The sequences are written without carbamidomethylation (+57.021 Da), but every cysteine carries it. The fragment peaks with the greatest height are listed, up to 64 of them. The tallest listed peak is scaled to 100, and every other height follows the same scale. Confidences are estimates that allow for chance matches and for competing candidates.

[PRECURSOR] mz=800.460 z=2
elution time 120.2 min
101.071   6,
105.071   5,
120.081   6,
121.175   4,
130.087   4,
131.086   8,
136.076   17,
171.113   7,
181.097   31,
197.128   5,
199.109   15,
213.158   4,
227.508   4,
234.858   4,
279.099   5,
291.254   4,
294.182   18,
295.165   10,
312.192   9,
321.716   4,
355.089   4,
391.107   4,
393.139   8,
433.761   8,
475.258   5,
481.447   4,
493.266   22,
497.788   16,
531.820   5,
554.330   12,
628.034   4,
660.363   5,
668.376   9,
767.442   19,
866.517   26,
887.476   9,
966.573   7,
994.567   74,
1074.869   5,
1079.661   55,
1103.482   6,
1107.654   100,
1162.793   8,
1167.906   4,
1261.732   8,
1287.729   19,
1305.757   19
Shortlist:
#1 VLSRPDVVQLPTIY (confidence 99%)
Formula: C74H122N18O21
Theoretical neutral mass: 1598.9032 Da
Backbone bonds with an ion: 7 of 13
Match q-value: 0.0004
Source protein: Prohibitin-2 (PHB2, P50085)
Residues: 125-138
Species: Saccharomyces cerevisiae
Observed mass: 1598.905 Da
Peak assignments:
m/z 295.17: y2 +IY
m/z 493.27: y4 +PT
m/z 213.16: b2 +VL
m/z 668.38: b6
m/z 767.44: b7 +V
m/z 866.52: b8 +V
m/z 433.76: b8++
m/z 994.57: b9 +Q
m/z 497.79: b9++
m/z 1107.65: b10 +L
m/z 554.33: b10++
m/z 1305.76: b12 +PT
m/z 475.26: y4-H2O
m/z 966.57: a9
m/z 1079.66: a10
m/z 171.11: int PT-CO
m/z 181.10: int PT-H2O
m/z 199.11: int PT
m/z 294.18: int LPT-H2O
m/z 312.19: int LPT
m/z 101.07: Imm-Q
m/z 136.08: Imm-Y

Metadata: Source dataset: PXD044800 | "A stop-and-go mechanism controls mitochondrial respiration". The sample under study is from Saccharomyces cerevisiae. Conditions of this sample: material: mitochondria. Digest: trypsin. These spectra were measured on Orbitrap Exploris 480.